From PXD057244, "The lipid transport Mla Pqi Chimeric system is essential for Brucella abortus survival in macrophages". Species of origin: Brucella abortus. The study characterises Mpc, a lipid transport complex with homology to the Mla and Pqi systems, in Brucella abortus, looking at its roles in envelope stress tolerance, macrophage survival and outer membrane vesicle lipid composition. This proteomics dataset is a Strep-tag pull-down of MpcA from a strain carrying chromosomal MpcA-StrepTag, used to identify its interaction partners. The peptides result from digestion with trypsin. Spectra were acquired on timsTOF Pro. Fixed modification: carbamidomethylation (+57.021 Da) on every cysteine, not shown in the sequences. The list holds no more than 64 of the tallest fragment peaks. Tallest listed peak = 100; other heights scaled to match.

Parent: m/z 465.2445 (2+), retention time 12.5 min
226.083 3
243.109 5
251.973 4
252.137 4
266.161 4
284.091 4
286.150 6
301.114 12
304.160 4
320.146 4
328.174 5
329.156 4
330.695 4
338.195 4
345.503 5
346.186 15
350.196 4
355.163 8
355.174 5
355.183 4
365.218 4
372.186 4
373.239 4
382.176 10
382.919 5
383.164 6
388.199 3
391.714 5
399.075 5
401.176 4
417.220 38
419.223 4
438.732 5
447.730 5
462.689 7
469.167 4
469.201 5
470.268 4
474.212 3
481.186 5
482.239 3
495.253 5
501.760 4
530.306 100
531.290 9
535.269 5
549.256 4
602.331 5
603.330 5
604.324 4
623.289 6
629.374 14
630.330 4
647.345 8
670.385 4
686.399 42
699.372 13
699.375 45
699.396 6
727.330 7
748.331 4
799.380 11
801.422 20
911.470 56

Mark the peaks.
mz,ion
346.186,y4
417.220,y5 +A
530.306,y6 +L
629.374,y7 +V
686.399,y8 +G
801.422,y9 +D
301.114,b3 +QDG
328.174,y4-H2O
329.156,y4-NH3
226.083,b2-H2O
284.091,b3-NH3
382.176,b4-H2O
495.253,b5-H2O
243.109,int AGGG

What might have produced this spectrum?
1. QDGVLAGGGR [0.99]

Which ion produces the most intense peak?
m/z: 530.306 | Ion: y6 | Description: the last 6 residues (LAGGGR), charge 1+